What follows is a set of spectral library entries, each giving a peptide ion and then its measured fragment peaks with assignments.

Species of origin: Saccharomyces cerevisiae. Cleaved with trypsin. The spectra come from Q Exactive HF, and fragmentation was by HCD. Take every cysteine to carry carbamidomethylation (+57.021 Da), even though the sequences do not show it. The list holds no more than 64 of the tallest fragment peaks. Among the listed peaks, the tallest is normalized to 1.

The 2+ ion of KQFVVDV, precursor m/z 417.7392
110.072 (0.15)
118.087 (0.48) (y1)
120.081 (1.00) (Imm-F)
129.102 (0.32)
130.086 (0.10)
136.076 (0.21)
141.066 (0.07)
143.118 (0.06)
145.061 (0.09)
147.113 (0.16)
157.134 (0.12)
158.092 (0.08)
169.097 (0.05)
171.113 (0.05)
171.149 (0.06)
173.092 (0.09)
175.119 (0.18)
177.102 (0.07)
183.149 (0.20)
184.072 (0.09)
185.128 (0.05)
187.108 (0.35)
198.076 (0.12)
200.139 (0.04)
205.097 (0.05)
207.113 (0.05)
214.082 (0.05)
215.103 (0.24) (y2-H2O)
219.149 (0.08)
233.113 (0.43) (y2)
238.155 (0.05)
239.150 (0.07) (b2-H2O)
240.134 (0.11) (b2-NH3)
247.144 (0.08)
249.123 (0.07)
253.093 (0.13)
256.092 (0.10)
257.161 (0.08) (b2)
260.197 (0.06)
271.104 (0.08)
274.117 (0.06)
276.134 (0.07)
286.177 (0.06)
294.182 (0.05)
326.113 (0.06)
356.229 (0.05)
357.250 (0.10)
375.201 (0.11) (int QFV)
382.139 (0.05)
386.219 (0.04) (b3-H2O)
390.175 (0.05)
400.150 (0.11)
404.229 (0.10) (b3)
436.229 (0.04)
475.304 (0.06) (a4)
486.271 (0.06) (b4-NH3)
503.298 (0.29) (b4)
520.287 (0.07)
551.254 (0.05)
574.373 (0.05) (a5)
602.367 (0.08) (b5)
650.352 (0.05)
717.393 (0.09) (b6)
721.388 (0.06)
Confidence: good, 95%